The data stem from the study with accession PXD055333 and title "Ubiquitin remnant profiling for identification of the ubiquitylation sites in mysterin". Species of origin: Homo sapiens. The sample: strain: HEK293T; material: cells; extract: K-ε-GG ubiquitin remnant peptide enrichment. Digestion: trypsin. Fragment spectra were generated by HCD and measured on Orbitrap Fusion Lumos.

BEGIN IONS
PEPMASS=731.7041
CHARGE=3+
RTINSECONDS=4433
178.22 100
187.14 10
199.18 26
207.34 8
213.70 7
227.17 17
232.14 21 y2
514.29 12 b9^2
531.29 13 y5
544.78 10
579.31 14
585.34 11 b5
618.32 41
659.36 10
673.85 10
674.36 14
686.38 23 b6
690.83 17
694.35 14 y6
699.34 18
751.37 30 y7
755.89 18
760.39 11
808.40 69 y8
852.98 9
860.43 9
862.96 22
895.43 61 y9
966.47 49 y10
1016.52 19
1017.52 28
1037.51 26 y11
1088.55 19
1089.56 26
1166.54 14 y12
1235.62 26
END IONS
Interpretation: AK[GG]TGLTPLMEAASGGYAEVGR, 99%
Mods: a diglycine remnant of ubiquitin on K2
Formula: C93H153N27O32S
Precursor mass error: +0.4 ppm
Matched intensity: 41%
Bonds covered: 11 of 20
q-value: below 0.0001
Neutral mass: 2192.090 Da
Order not fixed by the main ion series: A1-L5, P7-M9, A17-V19, G20-R21